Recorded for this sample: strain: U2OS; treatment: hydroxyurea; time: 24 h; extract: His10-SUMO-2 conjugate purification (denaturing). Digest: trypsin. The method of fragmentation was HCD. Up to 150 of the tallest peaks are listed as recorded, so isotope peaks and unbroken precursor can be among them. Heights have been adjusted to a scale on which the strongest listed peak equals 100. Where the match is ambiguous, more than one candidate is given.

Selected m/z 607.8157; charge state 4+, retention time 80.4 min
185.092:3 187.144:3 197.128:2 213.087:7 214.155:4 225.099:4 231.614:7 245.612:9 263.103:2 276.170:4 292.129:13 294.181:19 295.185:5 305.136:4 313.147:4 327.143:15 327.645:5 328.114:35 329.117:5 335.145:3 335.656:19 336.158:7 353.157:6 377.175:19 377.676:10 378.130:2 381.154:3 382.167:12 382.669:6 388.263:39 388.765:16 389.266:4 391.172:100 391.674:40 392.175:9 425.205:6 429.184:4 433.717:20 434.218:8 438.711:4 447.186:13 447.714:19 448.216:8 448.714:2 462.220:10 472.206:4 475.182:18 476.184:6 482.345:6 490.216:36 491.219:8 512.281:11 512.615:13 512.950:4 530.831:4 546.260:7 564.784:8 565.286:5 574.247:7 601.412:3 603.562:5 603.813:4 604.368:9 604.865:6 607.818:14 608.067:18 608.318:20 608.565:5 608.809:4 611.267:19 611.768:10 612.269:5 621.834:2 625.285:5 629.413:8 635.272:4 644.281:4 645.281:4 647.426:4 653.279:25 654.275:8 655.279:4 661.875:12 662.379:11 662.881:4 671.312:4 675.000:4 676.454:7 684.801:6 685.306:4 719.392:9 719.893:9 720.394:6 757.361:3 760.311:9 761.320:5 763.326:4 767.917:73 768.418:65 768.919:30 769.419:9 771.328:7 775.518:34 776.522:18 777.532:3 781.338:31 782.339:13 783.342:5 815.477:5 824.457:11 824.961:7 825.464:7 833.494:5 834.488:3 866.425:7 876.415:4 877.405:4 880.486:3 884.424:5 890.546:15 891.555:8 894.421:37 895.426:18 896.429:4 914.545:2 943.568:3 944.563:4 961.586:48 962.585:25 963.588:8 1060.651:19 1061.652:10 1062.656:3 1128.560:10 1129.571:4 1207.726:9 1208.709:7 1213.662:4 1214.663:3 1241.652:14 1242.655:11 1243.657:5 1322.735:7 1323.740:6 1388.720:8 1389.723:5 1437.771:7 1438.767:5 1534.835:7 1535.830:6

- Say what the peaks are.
  * 294.181 = y2 +FK
* 676.454 = y5 +RLI
* 775.518 = y6 +V
* 388.263 = y6 2+
* 890.546 = y7 +D
* 961.586 = y8 +A
* 1060.651 = y9 +V
* 530.831 = y9 2+
* 1207.726 = y10 +F
* 604.368 = y10 2+
* 1322.735 = y11 +D
* 661.875 = y11 2+
* 1437.771 = y12 +D
* 719.392 = y12 2+
* 1534.835 = y13 +P
* 767.917 = y13 2+
* 512.281 = y13 3+
* 824.457 = y14 2+ +I
* 225.099 = b2 +HS
* 353.157 = b3 +Q
* 490.216 = b4 +H
* 245.612 = b4 2+
* 653.279 = b5 +Y
* 327.143 = b5 2+
* 781.338 = b6 +Q
* 391.172 = b6 2+
* 894.421 = b7 +I
* 447.714 = b7 2+
* 611.267 = b10 2+ +PDD
* 684.801 = b11 2+ +F
* 276.170 = y2-H2O
* 943.568 = y8-H2O
* 944.563 = y8-NH3
* 335.145 = b3-H2O
* 472.206 = b4-H2O
* 635.272 = b5-H2O
* 763.326 = b6-H2O
* 382.167 = b6-H2O 2+
* 876.415 = b7-H2O
* 438.711 = b7-H2O 2+
* 462.220 = a4
* 625.285 = a5
* 866.425 = a7
* 603.562 = prec-NH3 4+
* 607.818 = prec 4+
* 185.092 = PD-CO internal
* 213.087 = PD internal
* 263.103 = DF internal
* 292.129 = YQ internal
* 328.114 = PDD internal
* 378.130 = DDF internal
* 475.182 = PDDF internal
* 482.345 = VRLI internal
* 574.247 = PDDFV internal
* 295.185 = y2 iso1
* 327.645 = b5 2+ iso1
* 329.117 = PDD internal iso1
* 382.669 = b6-H2O 2+ iso1
* 388.765 = y6 2+ iso1
* 389.266 = y6 2+ iso2
* 391.674 = b6 2+ iso1
* 392.175 = b6 2+ iso2
* 448.216 = b7 2+ iso1
* 448.714 = b7 2+ iso2
* 476.184 = PDDF internal iso1
* 491.219 = b4 iso1
* 512.615 = y13 3+ iso1
* 512.950 = y13 3+ iso2
* 603.813 = prec-NH3 4+ iso1
* 604.865 = y10 2+ iso1
* 608.067 = prec 4+ iso1
* 608.318 = prec 4+ iso2
* 608.565 = prec 4+ iso3
* 611.768 = b10 2+ iso1
* 612.269 = b10 2+ iso2
* 662.379 = y11 2+ iso1
* 662.881 = y11 2+ iso2
* 685.306 = b11 2+ iso1
* 719.893 = y12 2+ iso1
* 720.394 = y12 2+ iso2
* 768.418 = y13 2+ iso1
* 768.919 = y13 2+ iso2
* 769.419 = y13 2+ iso3
* 776.522 = y6 iso1
* 777.532 = y6 iso2
* 782.339 = b6 iso1
* 783.342 = b6 iso2
* 824.961 = y14 2+ iso1
* 825.464 = y14 2+ iso2
* 891.555 = y7 iso1
* 895.426 = b7 iso1
* 896.429 = b7 iso2
* 962.585 = y8 iso1
* 963.588 = y8 iso2
* 1061.652 = y9 iso1
* 1062.656 = y9 iso2
* 1323.740 = y11 iso1
* 1438.767 = y12 iso1
* 1535.830 = y13 iso1

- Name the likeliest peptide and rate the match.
  HSQHYQIPDDFVADVRLIFK
Conf.: 0.99

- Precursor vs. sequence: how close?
  Error in ppm: +0.1 (calculated m/z 607.8157).

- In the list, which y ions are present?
  y2, y5, y6, y7, y8, y9, y10, y11, y12, y13 and y14.